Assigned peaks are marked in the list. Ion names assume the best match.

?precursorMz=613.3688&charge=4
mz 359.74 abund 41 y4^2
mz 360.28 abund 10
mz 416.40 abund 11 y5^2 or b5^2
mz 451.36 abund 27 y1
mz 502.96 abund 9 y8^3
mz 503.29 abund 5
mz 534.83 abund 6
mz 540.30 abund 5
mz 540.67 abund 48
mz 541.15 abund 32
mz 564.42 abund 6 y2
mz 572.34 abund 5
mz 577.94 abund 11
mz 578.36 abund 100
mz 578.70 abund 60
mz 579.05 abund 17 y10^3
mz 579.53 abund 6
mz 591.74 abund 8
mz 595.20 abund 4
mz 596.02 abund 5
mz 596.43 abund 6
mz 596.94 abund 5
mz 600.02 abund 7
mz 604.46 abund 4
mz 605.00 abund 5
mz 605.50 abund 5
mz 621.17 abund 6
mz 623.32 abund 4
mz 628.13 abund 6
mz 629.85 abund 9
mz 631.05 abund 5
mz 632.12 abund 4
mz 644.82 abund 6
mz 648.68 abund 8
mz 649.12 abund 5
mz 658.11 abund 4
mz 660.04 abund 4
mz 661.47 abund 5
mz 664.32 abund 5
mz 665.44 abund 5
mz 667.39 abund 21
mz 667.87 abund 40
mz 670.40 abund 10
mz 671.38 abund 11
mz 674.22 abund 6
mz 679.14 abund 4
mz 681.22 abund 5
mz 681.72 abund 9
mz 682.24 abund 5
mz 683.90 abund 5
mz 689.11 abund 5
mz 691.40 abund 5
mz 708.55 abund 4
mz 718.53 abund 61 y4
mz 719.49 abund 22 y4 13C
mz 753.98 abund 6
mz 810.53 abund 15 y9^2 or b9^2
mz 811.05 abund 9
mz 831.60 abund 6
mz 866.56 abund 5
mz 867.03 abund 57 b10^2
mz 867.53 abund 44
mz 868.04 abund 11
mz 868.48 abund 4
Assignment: [TMTpro]-QEPGDNK[TMTpro]EILPGLK[TMTpro]
Posterior probability: 0.99
Lower-ranked matches: none in contention
Mods: a TMTpro tag on the N-terminus, a TMTpro tag on K7 and a TMTpro tag on K14
Molecular formula: C91[13C]21H187N21[15N]6O32
Theoretical neutral mass: 2449.4362 Da
Intensity explained: 30%
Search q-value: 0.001
Stretches of unproven order: Q1-G4, D5-N6, K7-L10, P11-G12

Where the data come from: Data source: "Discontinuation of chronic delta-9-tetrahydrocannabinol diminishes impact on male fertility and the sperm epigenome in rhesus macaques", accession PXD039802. Sample from Macaca mulatta. Conditions of this sample: run type: fraction series; material: seminal fluid; mixed conditions: pre-THC, moderate THC, heavy THC and post-discontinuation samples plus pooled reference. The proteins were cleaved with trypsin. The instrument in this experiment was Orbitrap Fusion. Fragments were measured at unit resolution, so match them within 0.5 m/z.